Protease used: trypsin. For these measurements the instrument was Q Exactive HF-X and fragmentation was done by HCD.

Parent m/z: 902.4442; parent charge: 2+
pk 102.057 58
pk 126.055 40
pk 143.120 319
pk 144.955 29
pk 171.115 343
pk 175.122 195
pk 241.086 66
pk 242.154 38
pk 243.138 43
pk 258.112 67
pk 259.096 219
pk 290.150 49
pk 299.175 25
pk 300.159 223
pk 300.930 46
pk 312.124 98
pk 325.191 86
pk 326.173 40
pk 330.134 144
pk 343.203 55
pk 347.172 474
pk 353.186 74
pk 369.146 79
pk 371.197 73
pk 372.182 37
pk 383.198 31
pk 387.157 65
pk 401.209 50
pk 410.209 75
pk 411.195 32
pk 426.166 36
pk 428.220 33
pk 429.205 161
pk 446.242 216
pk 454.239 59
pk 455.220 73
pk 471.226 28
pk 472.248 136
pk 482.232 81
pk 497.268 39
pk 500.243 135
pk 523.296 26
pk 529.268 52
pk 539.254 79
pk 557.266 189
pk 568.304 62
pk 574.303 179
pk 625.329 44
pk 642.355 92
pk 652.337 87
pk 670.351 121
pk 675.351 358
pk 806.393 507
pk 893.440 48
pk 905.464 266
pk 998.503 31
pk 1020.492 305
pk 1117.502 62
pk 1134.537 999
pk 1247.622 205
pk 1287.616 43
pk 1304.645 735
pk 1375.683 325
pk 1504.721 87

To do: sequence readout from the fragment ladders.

The neutral mass of the precursor (m/z 902.4442, 2+) is 1802.874 Da.

In the y series, reading runs from the C-terminus and begins at water plus a proton (19.018):
y1 175.122: +156.104 = R
y2 290.150: +115.028 = D
y3 347.172: +57.022 = G
y4 446.242: +99.070 = V
y5 574.303: +128.061 = Q
y6 675.351: +101.048 = T
y7 806.393: +131.042 = M
y8 905.464: +99.071 = V
y9 1020.492: +115.028 = D
y10 1134.537: +114.045 = N
y11 1247.622: +113.085 = L/I
y12 1304.645: +57.023 = G
y13 1375.683: +71.038 = A
y14 1504.721: +129.038 = E
From the final y ion to the full peptide (MH+): 299.16 = possibly L/I + W (order not shown)

Reading the b ions from the N-terminus, with a proton (1.007) as the start:
b2 171.115: +170.108 = possibly A + V, or G + L/I (order not shown)
b3 300.159: +129.044 = E
b4 429.205: +129.046 = E
b5 500.243: +71.038 = A
b6 557.266: +57.023 = G
b7 670.351: +113.085 = L/I

These steps get as far as (170.108 Da)EEAGLNDVMTQVGDR, leaving the gaps open. Read L as L or I.

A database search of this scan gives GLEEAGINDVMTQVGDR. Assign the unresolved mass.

GL weighs 170.106, for the gap of 170.108.
Peptide mass: 1802.847 Da (calculated).

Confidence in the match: 0.99
Assignments: 175.122 [y1], 290.150 [y2], 347.172 [y3], 446.242 [y4], 574.303 [y5], 675.351 [y6], 806.393 [y7], 905.464 [y8], 1020.492 [y9], 1134.537 [y10], 1247.622 [y11], 1304.645 [y12], 1375.683 [y13], 1504.721 [y14], 171.115 [b2], 300.159 [b3], 429.205 [b4], 500.243 [b5], 557.266 [b6], 670.351 [b7], 1117.502 [y10-NH3], 1287.616 [y12-NH3], 411.195 [b4-H2O], 482.232 [b5-H2O], 539.254 [b6-H2O], 652.337 [b7-H2O], 143.120 [a2], 401.209 [a4], 472.248 [a5], 529.268 [a6], 642.355 [a7], 893.440 [precursor-H2O 2+], 241.086 [internal-EE-H2O], 242.154 [internal-AGI], 243.138 [internal-LE], 258.112 [internal-EAG], 259.096 [internal-EE], 312.124 [internal-EEA-H2O], 330.134 [internal-EEA], 371.197 [internal-EAGI], 372.182 [internal-LEE], 387.157 [internal-EEAG], 102.057 [E immonium]